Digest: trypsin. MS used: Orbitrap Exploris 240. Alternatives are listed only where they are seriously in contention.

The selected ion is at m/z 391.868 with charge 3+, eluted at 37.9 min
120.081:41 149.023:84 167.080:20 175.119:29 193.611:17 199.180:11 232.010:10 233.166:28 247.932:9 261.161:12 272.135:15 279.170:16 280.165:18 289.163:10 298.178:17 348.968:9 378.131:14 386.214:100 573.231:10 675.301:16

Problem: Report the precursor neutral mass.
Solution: From (m/z − 1.00728) × 3 we get 1172.582 Da.

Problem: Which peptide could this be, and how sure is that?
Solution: PSLFDDIPNR [99%]

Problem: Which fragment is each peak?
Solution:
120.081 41 imm(F)
149.023 84 unassigned
167.080 20 b2-H2O
175.119 29 y1
193.611 17 y3++
199.180 11 unassigned
232.010 10 unassigned
233.166 28 internal-LF-CO
247.932 9 unassigned
261.161 12 internal-LF
272.135 15 y2-NH3
279.170 16 unassigned
280.165 18 b3-H2O
289.163 10 y2
298.178 17 b3
348.968 9 unassigned
378.131 14 internal-FDD
386.214 100 y3
573.231 10 unassigned
675.301 16 b6

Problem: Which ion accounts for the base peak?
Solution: That peak, m/z 386.214, is y3: the last 3 residues (PNR), charge 1+.